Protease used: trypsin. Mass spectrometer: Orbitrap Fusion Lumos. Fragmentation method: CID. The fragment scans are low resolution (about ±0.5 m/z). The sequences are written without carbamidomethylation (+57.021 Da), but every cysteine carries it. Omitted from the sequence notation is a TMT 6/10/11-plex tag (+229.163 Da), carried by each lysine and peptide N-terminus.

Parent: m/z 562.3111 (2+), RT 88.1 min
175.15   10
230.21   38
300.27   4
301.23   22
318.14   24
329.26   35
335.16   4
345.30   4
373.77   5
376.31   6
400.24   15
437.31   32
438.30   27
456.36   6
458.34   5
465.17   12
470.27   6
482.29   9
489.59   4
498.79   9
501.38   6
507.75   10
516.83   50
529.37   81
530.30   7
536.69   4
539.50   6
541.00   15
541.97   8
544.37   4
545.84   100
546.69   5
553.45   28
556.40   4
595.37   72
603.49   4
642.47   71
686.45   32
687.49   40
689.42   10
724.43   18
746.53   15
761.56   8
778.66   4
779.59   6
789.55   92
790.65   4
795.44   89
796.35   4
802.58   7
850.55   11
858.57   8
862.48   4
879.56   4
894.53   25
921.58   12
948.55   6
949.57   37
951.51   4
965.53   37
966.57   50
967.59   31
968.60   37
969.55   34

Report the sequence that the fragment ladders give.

The precursor has m/z 562.3111 and charge 2+, which gives a neutral mass of 1122.608 Da.

y series (read from the C-terminus; start 19.018, water plus a proton):
y1 175.15: +156.13 = R
y2 335.16: +160.01 = C(+57.02)
y3 482.29: +147.13 = F
y4 595.37: +113.08 = L/I
y5 724.43: +129.06 = E
y6 795.44: +71.01 = A
Whole peptide (MH+) minus the last y ion: 328.17 = V with the terminal +229.16

b series read N-terminus first; origin at a proton (1.007):
b1 329.26: +328.25 = V with the terminal +229.16
b2 400.24: +70.98 = A
b3 529.37: +129.13 = E
b4 642.47: +113.10 = L/I
b5 789.55: +147.08 = F
b6 949.57: +160.02 = C(+57.02)
Mass difference, last b ion to MH+ minus H2O: 156.03 = R

matched_peptide = VAELFCR; calculated_mass = 1122.606 Da. Telling L from I takes more than these masses.

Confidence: 99%
Interpreted peaks: y1 (175.15), a1 (301.23), y2-NH3 (318.14), b1 (329.26), y2 (335.16), b2 (400.24), y3-NH3 (465.17), y3 (482.29), a3 (501.38), b3 (529.37), b3 M+1 (530.30), precursor-H2O^2 (553.45), y4 (595.37), b4 (642.47), y5 (724.43), a5 (761.56), b5 (789.55), b5 M+1 (790.65), y6 (795.44), y6 M+1 (796.35), a6 (921.58), b6 (949.57)